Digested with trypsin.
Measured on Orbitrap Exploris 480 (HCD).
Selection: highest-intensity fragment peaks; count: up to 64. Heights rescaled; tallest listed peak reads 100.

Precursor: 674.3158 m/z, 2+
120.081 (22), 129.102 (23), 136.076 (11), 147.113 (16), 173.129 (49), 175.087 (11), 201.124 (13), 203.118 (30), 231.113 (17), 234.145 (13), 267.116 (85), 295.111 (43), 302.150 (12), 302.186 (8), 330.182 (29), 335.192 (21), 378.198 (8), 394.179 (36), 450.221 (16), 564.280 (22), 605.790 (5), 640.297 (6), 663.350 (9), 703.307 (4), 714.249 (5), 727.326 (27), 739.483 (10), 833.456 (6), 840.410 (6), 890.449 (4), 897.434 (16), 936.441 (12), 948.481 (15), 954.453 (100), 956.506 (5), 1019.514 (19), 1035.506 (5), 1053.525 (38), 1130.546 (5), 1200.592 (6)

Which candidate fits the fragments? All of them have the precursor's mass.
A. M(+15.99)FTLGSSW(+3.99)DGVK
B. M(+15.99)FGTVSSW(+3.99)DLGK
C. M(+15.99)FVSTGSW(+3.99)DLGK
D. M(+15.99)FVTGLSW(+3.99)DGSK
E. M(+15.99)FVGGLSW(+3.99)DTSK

E fits best. Matched b and y ions: 4 for A, 4 for B, 6 for C, 7 for D and 13 for E.

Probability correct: 0.90
Ions assigned: 954.453 = y9+ | 267.116 = a2+ | 173.129 = int LS-CO | 295.111 = b2+ | 1053.525 = y10+ | 394.179 = b3+ | 330.182 = b3-CH4SO+ | 727.326 = y6+ | 129.102 = y1-H2O+ | 120.081 = imm. F | 335.192 = y3+ | 231.113 = b2-CH4SO+ | 147.113 = y1+ | 897.434 = y8+ | 450.221 = y4+ | 234.145 = y2+ | 201.124 = int LS | 936.441 = y9-H2O+ | 1200.592 = y11+ | 640.297 = y5+ | 840.410 = y7+ | 1035.506 = y10-H2O+